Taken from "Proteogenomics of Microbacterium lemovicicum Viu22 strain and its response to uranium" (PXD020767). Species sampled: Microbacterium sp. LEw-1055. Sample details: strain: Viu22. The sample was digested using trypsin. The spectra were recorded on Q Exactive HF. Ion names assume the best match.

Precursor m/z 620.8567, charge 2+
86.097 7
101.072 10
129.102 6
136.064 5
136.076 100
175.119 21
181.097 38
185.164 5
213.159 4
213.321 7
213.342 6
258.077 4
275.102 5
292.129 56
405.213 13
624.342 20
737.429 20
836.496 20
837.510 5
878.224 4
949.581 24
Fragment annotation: imm Y = 136.076 | b2 = 292.129 | y8 = 949.581 | y1 = 175.119 | y7 = 836.496 | y5 = 624.342 | y6 = 737.429 | b3 = 405.213 | imm Q = 101.072 | imm L/I = 86.097 | b2-17 = 275.102 | internal LV-28 = 185.164 | internal LV = 213.159
Proposed sequence: YQLVIYASKR
Confidence: 0.99
Modified residues: none
Molecular formula: C58H93N15O15
Calculated monoisotopic mass: 1239.6976 Da
Cleavages seen: 5 of 9
Order taken from the database: Y1-Q2, Y6-K9